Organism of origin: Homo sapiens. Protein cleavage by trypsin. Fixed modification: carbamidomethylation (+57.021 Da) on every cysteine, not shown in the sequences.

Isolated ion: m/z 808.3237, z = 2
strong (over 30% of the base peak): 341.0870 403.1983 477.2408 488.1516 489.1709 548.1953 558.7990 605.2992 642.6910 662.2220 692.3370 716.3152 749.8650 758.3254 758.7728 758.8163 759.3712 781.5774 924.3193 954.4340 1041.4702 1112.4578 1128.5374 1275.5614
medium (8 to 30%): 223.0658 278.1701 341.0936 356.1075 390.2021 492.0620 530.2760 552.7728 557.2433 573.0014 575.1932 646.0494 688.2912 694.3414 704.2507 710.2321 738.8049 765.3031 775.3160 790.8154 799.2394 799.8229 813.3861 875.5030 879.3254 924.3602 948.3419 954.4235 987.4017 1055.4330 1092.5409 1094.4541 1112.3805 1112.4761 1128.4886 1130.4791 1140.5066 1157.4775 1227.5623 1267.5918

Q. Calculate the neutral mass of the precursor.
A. The expression (m/z − 1.00728) × 2 evaluates to 1614.633 Da.

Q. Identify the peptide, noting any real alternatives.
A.
- PY(ph)FSSFDSGASTNR	0.99

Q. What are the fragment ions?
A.
605.2992,y6
692.3370,y7
1041.4702,y10
477.2408,y4
662.2220,b5
341.0870,b2
924.3193,b7
488.1516,b3
1275.5614,y12
799.8229,parent-NH3^2
954.4235,y9
575.1932,b4
530.2760,y5-H2O
1128.4886,y11
390.2021,y3

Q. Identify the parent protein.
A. Nucleoporin NUP42 (NUP42, O15504), residues 78 to 91.

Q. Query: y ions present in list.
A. y3, y4, y6, y7, y9, y10, y11 and y12.